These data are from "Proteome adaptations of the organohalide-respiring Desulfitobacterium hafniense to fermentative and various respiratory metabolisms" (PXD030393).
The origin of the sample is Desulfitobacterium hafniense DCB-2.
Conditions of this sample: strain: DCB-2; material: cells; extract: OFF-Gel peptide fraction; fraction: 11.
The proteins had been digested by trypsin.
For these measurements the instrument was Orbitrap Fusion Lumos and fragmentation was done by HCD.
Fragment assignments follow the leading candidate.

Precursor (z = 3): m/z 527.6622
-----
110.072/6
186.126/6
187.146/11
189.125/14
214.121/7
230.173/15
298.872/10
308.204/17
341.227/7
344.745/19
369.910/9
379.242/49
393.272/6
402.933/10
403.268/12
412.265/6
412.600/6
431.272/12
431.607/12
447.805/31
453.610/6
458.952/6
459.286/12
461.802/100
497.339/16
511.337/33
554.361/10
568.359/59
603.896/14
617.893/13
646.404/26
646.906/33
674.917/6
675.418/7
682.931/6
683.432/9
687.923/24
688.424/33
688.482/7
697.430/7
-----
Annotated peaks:
189.125,y2 +IG
688.482,b2 +[TMT6plex]-TK[TMT6plex]
344.745,b2++
393.272,b3++ +P
461.802,b4++ +H
511.337,b5++ +V
568.359,b6++ +N
617.893,b7++ +V
646.404,b8++ +G
687.923,b9-H2O++
186.126,int(VN-CO)
214.121,int(VN)
110.072,imm. H
230.173,tag ion
646.906,b8++ isotope
688.424,b9-H2O++ isotope
Possible sequences:
* [TMT6plex]-TK[TMT6plex]PHVNVGTIG | 0.99
Monoisotopic mass: 1579.9452 Da; Explained intensity: 58%; Backbone bonds with an ion: 8 of 10; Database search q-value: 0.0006; Protein: Elongation factor Tu (tuf, B8G1W4); Taxon: Desulfitobacterium hafniense; Measured neutral mass: 1579.965 Da; Stretches of unproven order: T1-K2, I10-G11